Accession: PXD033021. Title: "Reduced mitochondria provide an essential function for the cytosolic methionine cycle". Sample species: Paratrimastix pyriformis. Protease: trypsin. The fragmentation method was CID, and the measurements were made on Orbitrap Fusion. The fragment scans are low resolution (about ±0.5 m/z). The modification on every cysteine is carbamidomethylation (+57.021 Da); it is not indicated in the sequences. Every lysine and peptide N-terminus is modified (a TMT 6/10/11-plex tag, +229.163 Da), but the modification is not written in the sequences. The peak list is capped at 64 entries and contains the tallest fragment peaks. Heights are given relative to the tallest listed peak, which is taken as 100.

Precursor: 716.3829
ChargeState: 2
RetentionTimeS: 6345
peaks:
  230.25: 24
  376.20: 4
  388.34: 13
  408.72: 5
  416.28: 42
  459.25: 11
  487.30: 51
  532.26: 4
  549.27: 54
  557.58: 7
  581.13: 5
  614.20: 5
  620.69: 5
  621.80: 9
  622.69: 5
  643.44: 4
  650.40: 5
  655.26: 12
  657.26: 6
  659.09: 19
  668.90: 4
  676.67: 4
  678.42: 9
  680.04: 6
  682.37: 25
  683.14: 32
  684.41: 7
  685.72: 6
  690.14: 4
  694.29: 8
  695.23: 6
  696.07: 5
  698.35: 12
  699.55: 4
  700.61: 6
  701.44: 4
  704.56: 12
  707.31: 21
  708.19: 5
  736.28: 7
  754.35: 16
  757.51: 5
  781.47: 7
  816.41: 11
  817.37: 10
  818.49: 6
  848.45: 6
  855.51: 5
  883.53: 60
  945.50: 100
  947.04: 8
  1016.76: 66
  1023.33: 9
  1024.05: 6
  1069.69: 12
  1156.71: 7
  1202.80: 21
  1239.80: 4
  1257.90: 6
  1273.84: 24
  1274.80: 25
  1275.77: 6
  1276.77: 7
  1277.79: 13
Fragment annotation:
| m/z | ion |
|---|---|
| 388.34 | a(1) |
| 416.28 | b(1) |
| 459.25 | a(2) |
| 487.30 | b(2) |
| 532.26 | y(4)-NH3 |
| 549.27 | y(4) |
| 655.26 | b(4) |
| 678.42 | y(5) |
| 707.31 | precursor-H2O^2 |
| 754.35 | b(5) |
| 848.45 | y(7) |
| 855.51 | a(6) |
| 883.53 | b(6) |
| 945.50 | y(8) |
| 1016.76 | y(9) |
| 1069.69 | b(7) |
| 1156.71 | b(8) |
| 1239.80 | b(9)-H2O |
Candidate peptides: {"WAPAVEWSTR": 0.99}
Mods: only the fixed ones
Chemical formula: C64[13C]4H99N16[15N]O17
Calculated monoisotopic mass: 1430.7509 Da
Precursor error: +0.2 ppm
Share of listed intensity explained: 54%
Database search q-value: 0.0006
Observed mass: 1430.751 Da
Stretches of unproven order: T9-R10